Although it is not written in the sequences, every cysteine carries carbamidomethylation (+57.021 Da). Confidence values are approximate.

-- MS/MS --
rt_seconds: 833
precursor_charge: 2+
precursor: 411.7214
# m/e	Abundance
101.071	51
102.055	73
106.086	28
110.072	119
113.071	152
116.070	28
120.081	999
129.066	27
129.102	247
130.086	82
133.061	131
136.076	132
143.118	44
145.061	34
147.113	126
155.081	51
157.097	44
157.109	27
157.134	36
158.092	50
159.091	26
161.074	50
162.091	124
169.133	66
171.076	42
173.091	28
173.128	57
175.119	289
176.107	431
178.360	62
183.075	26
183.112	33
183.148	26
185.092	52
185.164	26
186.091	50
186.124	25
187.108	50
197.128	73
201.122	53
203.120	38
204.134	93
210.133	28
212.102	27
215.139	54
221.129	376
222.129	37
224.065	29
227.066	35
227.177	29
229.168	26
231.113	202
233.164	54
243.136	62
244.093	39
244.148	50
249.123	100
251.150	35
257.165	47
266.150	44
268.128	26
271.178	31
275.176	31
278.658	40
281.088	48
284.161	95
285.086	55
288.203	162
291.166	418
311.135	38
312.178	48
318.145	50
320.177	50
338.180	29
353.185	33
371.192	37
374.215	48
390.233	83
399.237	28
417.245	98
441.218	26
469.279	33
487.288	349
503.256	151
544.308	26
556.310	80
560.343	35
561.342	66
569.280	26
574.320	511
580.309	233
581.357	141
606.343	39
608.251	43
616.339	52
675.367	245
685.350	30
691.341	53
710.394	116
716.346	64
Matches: {"FTSPVSGK": 0.99}
Mods: none | Molecular formula: C37H59N9O12 | Calculated mass: 821.4283 Da | Share of listed intensity explained: 50% | Protein match: Na(+)-translocating NADH-quinone reductase subunit A (nqrA, Q9KPS1) | Residues: 68-75 | Taxon: Vibrio cholerae | Measured neutral mass: 821.428 Da | Order not shown by the fragments: none
Annotated peaks: 120.081: Imm-F | 574.320: y6 | 291.166: y3 | 221.129: a2 | 487.288: y5 | 129.102: y1-H2O | 675.367: y7 | 231.113: b2-H2O | 147.113: y1 | 249.123: b2 | 284.161: int(SPV) | 204.134: y2 | 390.233: y4 | 130.086: y1-NH3 | 556.310: y6-H2O | 197.128: int(PV) | 169.133: int(PV-CO) | 185.092: int(SP) | 187.108: y2-NH3 | 318.145: b3-H2O | 244.148: y5 2+ | 266.150: int(SPV-H2O) | 157.097: int(SP-CO) | 278.658: y6-H2O 2+ | 222.129: a2 M+1 | 371.192: int(SPVS) | 145.061: int(SG) | 469.279: y5-H2O | 186.124: y2-H2O

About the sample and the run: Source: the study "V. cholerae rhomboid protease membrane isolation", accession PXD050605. Sample species: Vibrio cholerae O1 biovar El Tor str. N16961. Experimental condition: strain: N16961; material: membrane fraction; fraction: gel band 10. Protease: trypsin. Source instrument: Orbitrap Fusion Lumos.